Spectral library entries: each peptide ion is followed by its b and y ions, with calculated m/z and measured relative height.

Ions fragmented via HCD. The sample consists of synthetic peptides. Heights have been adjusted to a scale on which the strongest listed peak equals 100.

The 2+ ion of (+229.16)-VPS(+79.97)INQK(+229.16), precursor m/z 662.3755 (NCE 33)
productMz = 329.24 y = 100 ann = b1
productMz = 376.28 y = 19 ann = y1
productMz = 426.29 y = 2 ann = b2
productMz = 498.26 y = 3 ann = y6++
productMz = 504.33 y = 8 ann = y2
productMz = 618.38 y = 11 ann = y3
productMz = 731.46 y = 7 ann = y4
productMz = 995.51 y = 2 ann = y6

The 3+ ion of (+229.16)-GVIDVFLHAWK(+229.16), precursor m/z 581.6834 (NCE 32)
productMz = 376.28 y = 27 ann = y1
productMz = 385.73 y = 64 ann = y4++
productMz = 442.27 y = 11 ann = y5++
productMz = 499.34 y = 3 ann = b3
productMz = 515.81 y = 3 ann = y6++
productMz = 555.83 y = 51 ann = b8++
productMz = 562.36 y = 90 ann = y2
productMz = 565.34 y = 21 ann = y7++
productMz = 591.35 y = 37 ann = b9++
productMz = 614.37 y = 45 ann = b4
productMz = 633.39 y = 100 ann = y3
productMz = 684.39 y = 2 ann = b10++
productMz = 713.44 y = 43 ann = b5
productMz = 770.45 y = 37 ann = y4
productMz = 860.51 y = 62 ann = b6
productMz = 883.54 y = 6 ann = y5
productMz = 973.59 y = 68 ann = b7
productMz = 1030.60 y = 2 ann = y6

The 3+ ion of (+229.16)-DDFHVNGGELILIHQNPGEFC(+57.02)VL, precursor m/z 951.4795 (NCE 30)
productMz = 231.17 y = 10 ann = y2
productMz = 372.68 y = 32 ann = b4++
productMz = 391.20 y = 9 ann = y3
productMz = 422.21 y = 10 ann = b5++
productMz = 460.22 y = 21 ann = b2
productMz = 479.24 y = 14 ann = b6++
productMz = 507.75 y = 13 ann = b7++
productMz = 536.26 y = 10 ann = b8++
productMz = 600.78 y = 72 ann = y10++
productMz = 607.29 y = 8 ann = b3
productMz = 657.32 y = 66 ann = y11++
productMz = 713.86 y = 45 ann = y12++
productMz = 744.35 y = 12 ann = b4
productMz = 770.40 y = 29 ann = y13++
productMz = 821.39 y = 47 ann = y7
productMz = 826.95 y = 11 ann = y14++
productMz = 895.48 y = 18 ann = b14++
productMz = 959.50 y = 35 ann = b15++
productMz = 1016.53 y = 100 ann = b16++
productMz = 1093.56 y = 14 ann = b18++
productMz = 1158.08 y = 49 ann = b19++
productMz = 1231.62 y = 28 ann = b20++
productMz = 1311.63 y = 11 ann = b21++
productMz = 1426.71 y = 10 ann = y12
productMz = 1652.88 y = 12 ann = y14

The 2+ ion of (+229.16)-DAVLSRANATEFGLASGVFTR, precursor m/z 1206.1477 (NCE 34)
productMz = 175.12 y = 10 ann = y1
productMz = 515.30 y = 5 ann = b3
productMz = 945.50 y = 5 ann = b17++
productMz = 995.03 y = 10 ann = b18++
productMz = 1034.05 y = 100 ann = y20++
productMz = 1054.57 y = 10 ann = y10

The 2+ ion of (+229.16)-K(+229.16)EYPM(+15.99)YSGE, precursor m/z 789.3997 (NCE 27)
productMz = 148.06 y = 5 ann = y1
productMz = 205.08 y = 5 ann = y2
productMz = 292.11 y = 6 ann = y3
productMz = 455.18 y = 7 ann = y4
productMz = 488.80 y = 16 ann = b4++
productMz = 562.31 y = 63 ann = b5++
productMz = 587.43 y = 12 ann = b1
productMz = 602.21 y = 2 ann = y5
productMz = 643.85 y = 81 ann = b6++
productMz = 687.36 y = 100 ann = b7++
productMz = 699.27 y = 41 ann = y6
productMz = 715.87 y = 47 ann = b8++
productMz = 716.47 y = 25 ann = b2
productMz = 862.33 y = 11 ann = y7
productMz = 879.53 y = 50 ann = b3
productMz = 1123.62 y = 6 ann = b5
productMz = 1286.69 y = 2 ann = b6

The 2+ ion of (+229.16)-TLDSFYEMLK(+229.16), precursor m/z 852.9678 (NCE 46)
productMz = 331.22 y = 63 ann = b1
productMz = 376.28 y = 46 ann = y1
productMz = 444.30 y = 18 ann = b2
productMz = 489.36 y = 18 ann = y2
productMz = 559.33 y = 100 ann = b3
productMz = 620.40 y = 13 ann = y3
productMz = 646.36 y = 46 ann = b4
productMz = 749.44 y = 7 ann = y4
productMz = 793.43 y = 30 ann = b5
productMz = 912.51 y = 5 ann = y5
productMz = 956.49 y = 15 ann = b6
productMz = 1085.54 y = 17 ann = b7
productMz = 1146.61 y = 2 ann = y7
productMz = 1216.58 y = 2 ann = b8